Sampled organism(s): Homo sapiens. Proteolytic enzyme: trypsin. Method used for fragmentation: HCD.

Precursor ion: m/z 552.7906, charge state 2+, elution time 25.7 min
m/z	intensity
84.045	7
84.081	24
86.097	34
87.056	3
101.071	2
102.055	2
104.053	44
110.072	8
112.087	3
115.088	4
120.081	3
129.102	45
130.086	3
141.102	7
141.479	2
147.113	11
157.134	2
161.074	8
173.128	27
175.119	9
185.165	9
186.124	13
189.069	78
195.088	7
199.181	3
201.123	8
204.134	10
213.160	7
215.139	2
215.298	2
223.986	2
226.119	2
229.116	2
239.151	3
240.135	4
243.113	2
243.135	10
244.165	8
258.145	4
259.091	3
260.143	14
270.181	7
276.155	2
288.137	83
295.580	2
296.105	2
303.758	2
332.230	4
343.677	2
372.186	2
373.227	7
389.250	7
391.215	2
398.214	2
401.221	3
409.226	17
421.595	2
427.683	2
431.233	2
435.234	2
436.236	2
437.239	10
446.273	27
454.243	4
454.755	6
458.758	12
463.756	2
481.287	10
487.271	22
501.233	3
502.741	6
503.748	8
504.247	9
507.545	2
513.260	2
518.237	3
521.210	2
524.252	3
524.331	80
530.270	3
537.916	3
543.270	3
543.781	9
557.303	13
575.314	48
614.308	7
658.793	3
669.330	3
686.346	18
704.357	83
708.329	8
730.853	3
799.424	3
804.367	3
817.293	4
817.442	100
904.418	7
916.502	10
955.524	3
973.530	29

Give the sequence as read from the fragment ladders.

Precursor record: m/z 552.7906 | charge 2+ | neutral mass 1103.567 Da.

The y series goes from the C-terminus, and its starting value is water plus a proton (19.018):
y1 147.113: +128.095 = K
y2 204.134: +57.021 = G
y3 332.230: +128.096 = K
y4 389.250: +57.020 = G
y5 446.273: +57.023 = G
y6 575.314: +129.041 = E
y7 704.357: +129.043 = E
y8 817.442: +113.085 = L/I
y9 916.502: +99.060 = V
y10 973.530: +57.028 = G
From the final y ion to the whole peptide (MH+): 131.04 = M

In the b series, reading runs from the N-terminus and begins at a proton (1.007):
b2 189.069: +188.062 = a gap that fits G + M, or S + T (order open)
b3 288.137: +99.068 = V
b4 401.221: +113.084 = L/I

Answer: the peptide is MGVLEEGGKGK, with calculated mass 1103.564 Da. The masses do not tell L from I, so that choice is not read from the ladders.

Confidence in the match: 99%
Peak identities: 84.05 -> imm. E-18, 84.08 -> imm. K-17, 86.10 -> imm. L/I, 102.06 -> imm. E, 104.05 -> imm. M, 129.10 -> y1-18, 130.09 -> y1-17, 147.11 -> y1, 161.07 -> a2, 185.17 -> int. VL-28, 186.12 -> y2-18, 189.07 -> b2, 204.13 -> y2, 213.16 -> int. VL, 215.14 -> int. LE-28, 243.14 -> int. LE, 259.09 -> int. EE, 260.14 -> a3, 270.18 -> int. GVL, 288.14 -> b3, 332.23 -> y3, 343.68 -> y7-18^2+, 372.19 -> int. EGGK, 373.23 -> a4, 389.25 -> y4, 401.22 -> b4, 409.23 -> y8^2+, 446.27 -> y5, 458.76 -> y9^2+, 487.27 -> y10^2+, 543.78 -> precursor-18^2+, 557.30 -> y6-18, 575.31 -> y6, 686.35 -> y7-18, 704.36 -> y7, 799.42 -> y8-18, 817.44 -> y8, 916.50 -> y9, 955.52 -> y10-18, 973.53 -> y10